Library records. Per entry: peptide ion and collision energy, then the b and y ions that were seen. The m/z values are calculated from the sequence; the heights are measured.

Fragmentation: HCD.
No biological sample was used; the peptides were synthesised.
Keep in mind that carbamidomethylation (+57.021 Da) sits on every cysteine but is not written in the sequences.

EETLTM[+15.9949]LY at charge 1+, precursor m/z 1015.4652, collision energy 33
360.140,"999" = b3
442.201,"940" = y3
574.272,"573" = b5
259.092,"309" = b2
295.165,"309" = y2
721.307,"220" = b6
182.081,"132" = y1

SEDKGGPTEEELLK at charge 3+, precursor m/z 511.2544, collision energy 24
658.341,"999" = y12 2+
217.082,"270" = b2
631.366,"190" = y5
760.409,"190" = y6
574.247,"120" = b6
722.862,"120" = y13 2+
861.456,"110" = y7
147.113,"60" = y1
502.324,"60" = y4
600.827,"60" = y11 2+
336.153,"50" = b7 2+
386.677,"50" = b8 2+
479.758,"50" = y8 2+
772.347,"50" = b8
1072.552,"50" = y10
260.197,"40" = y2
373.281,"30" = y3
451.199,"20" = b9 2+
580.241,"20" = b11 2+
901.390,"20" = b9
332.109,"10" = b3
515.720,"10" = b10 2+
1015.531,"10" = y9

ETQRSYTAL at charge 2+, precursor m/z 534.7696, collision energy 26
937.437,"999" = b8
866.400,"979" = b7
203.139,"869" = y2
132.102,"719" = y1
765.353,"430" = b6
838.442,"280" = y7
433.704,"260" = b7 2+
469.222,"240" = b8 2+
304.187,"180" = y3
515.257,"100" = b4
710.383,"90" = y6
231.098,"70" = b2
602.289,"70" = b5
383.180,"40" = b6 2+
939.489,"30" = y8
467.250,"20" = y4

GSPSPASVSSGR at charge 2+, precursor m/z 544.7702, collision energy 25
472.743,"999" = y10 2+
760.395,"320" = y8
380.701,"270" = y8 2+
329.146,"80" = b4
847.427,"60" = y9
944.480,"40" = y10
406.204,"30" = y4
592.305,"30" = y6
145.061,"20" = b2
424.217,"20" = y9 2+
505.273,"20" = y5
516.259,"20" = y11 2+
663.342,"20" = y7
242.114,"10" = b3
857.400,"10" = b10